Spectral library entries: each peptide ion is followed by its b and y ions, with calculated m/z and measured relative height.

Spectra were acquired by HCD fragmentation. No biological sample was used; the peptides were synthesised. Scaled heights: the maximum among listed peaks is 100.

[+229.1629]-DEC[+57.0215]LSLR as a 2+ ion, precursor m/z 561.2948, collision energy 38
175.119 100 y1
288.203 8 y2
345.197 29 b1
375.235 7 y3
474.240 22 b2
488.319 6 y4
634.270 44 b3
648.350 15 y5
747.354 23 b4
777.392 28 y6
834.386 35 b5
947.471 8 b6

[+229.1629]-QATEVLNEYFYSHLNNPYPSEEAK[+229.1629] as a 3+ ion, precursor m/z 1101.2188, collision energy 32
120.081 3 F immonium
358.229 16 b1
376.276 22 y1
429.266 8 b2
445.245 5 y6++
447.313 16 y2
530.314 5 b3
576.355 15 y3
632.325 2 y9++
659.356 17 b4
705.398 7 y4
758.425 23 b5
792.430 5 y5
814.418 18 y12++
857.934 7 y13++
871.509 24 b6
889.483 100 y6
906.444 26 b13++
939.465 4 y14++
962.986 25 b14++
985.552 13 b7
1012.999 3 y15++
1020.007 32 b15++
1052.546 15 y7
1077.029 50 b16++
1094.531 3 y16++
1114.594 23 b8
1125.555 10 b17++
1149.599 85 y8
1207.087 9 b18++
1263.642 17 y9
1277.657 12 b9
1377.685 19 y10
1424.726 10 b10
1490.769 9 y11
1587.789 6 b11
1674.821 5 b12
1714.860 3 y13

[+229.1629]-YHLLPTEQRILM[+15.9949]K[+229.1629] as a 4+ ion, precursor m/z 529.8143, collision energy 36
265.650 23 b2++
322.192 21 b3++
376.276 5 y1
378.734 3 b4++
393.234 14 b1
454.266 11 y9+++
517.323 8 y6++
523.311 2 y2
529.655 7 y11+++
530.292 100 b2
581.844 9 y7++
632.368 22 y8++
636.395 2 y3
643.377 36 b3
680.895 69 y9++
737.437 5 y10++
749.479 1 y4
756.461 10 b4

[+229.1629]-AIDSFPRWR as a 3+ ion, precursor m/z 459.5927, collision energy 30
175.119 7 y1
301.207 4 b1
307.680 6 y4++
361.198 3 y2
381.214 2 y5++
414.291 5 b2
424.730 100 y6++
482.243 1 y7++
508.790 5 b7++
529.318 56 b3
538.785 3 y8++
601.830 3 b8++
614.352 4 y4
616.350 20 b4
763.419 3 b5

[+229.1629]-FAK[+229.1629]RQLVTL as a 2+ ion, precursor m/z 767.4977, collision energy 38
132.102 2 y1
233.150 13 y2
377.239 33 b1
448.276 13 b2
481.321 44 b4++
545.350 46 b5++
573.361 3 y5
579.382 57 y8++
601.892 82 b6++
651.427 100 b7++
701.950 51 b8++
729.462 11 y6
805.534 10 b3
1086.720 7 y7
1157.757 20 y8

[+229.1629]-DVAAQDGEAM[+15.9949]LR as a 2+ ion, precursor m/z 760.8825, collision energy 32
175.119 26 y1
288.203 7 y2
345.197 53 b1
435.238 1 y3
444.266 32 b2
506.276 11 y4
515.303 39 b3
586.340 30 b4
692.340 40 y6
714.398 27 b5
807.367 4 y7
829.425 100 b6
886.447 12 b7
935.425 6 y8
1006.462 9 y9
1015.489 37 b8
1077.499 13 y10
1086.526 24 b9
1176.568 9 y11
1233.562 5 b10
1346.646 4 b11

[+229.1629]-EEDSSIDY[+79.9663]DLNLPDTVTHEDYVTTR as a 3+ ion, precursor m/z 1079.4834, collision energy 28
175.119 28 y1
276.167 7 y2
359.213 20 b1
377.214 21 y3
488.255 14 b2
603.282 55 b3
690.314 20 b4
777.346 38 b5
890.430 70 b6
1005.457 100 b7
1116.496 18 y18++

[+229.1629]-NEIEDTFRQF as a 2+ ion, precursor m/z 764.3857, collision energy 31
166.086 5 y1
294.145 7 y2
344.213 14 b1
450.246 5 y3
473.256 26 b2
586.340 17 b3
597.314 5 y4
617.817 57 b8++
681.846 40 b9++
698.362 100 y5
715.382 19 b4
813.389 15 y6
830.409 94 b5
931.457 16 b6
942.432 8 y7
1055.516 14 y8
1078.525 9 b7
1184.558 11 y9

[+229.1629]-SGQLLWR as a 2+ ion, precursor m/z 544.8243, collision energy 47
175.119 82 y1
317.202 11 b1
358.216 1 y5++
361.198 12 y2
374.224 21 b2
474.282 36 y3
502.282 100 b3
587.366 25 y4
615.366 32 b4
728.450 6 b5
772.446 3 y6